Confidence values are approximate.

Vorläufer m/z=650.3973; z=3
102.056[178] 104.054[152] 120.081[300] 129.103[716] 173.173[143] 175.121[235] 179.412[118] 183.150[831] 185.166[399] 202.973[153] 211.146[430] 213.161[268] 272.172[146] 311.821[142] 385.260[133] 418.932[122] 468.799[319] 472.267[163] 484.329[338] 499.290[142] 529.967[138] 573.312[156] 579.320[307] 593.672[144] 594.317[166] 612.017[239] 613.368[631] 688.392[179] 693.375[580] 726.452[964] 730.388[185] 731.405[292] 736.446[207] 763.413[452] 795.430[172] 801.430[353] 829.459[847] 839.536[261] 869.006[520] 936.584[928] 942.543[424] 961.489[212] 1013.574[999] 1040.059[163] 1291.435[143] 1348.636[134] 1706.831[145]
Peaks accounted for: y1 = 175.121, y2 = 272.172, y3 = 385.260, y4 = 484.329, y5 = 613.368, y6 = 726.452, y7 = 839.536, y8 = 936.584, y8^2 = 468.799, y15^2 = 869.006, b2 = 213.161, b7 = 829.459, b8 = 942.543, b9 = 1013.574, a2 = 185.166, int PI-CO = 183.150, int PI = 211.146, int PRFTDI = 730.388, E immonium = 102.056, F immonium = 120.081
Candidate: LVPRFTDIAPILEVLPR
Confidence: firm
Next best: none found
Modifications: none
Elemental formula: C92H153N23O23
Mass error: +9.8 ppm
Explained intensity: 61%
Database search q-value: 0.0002
Neutral mass: 1948.170 Da
Stretches of unproven order: L1-V2, P3-D7

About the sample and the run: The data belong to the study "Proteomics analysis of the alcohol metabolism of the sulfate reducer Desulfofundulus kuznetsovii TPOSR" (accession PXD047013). Sample origin: Desulfofundulus sp. TPOSR. The sample: strain: TPOSR (DSM 110707); genome: GCF_011393055.1; material: cells; treatment: lactate (20 mM) as electron donor; time: mid-exponential phase. Protein digestion was performed with trypsin. Acquired on Orbitrap Exploris 480 with HCD.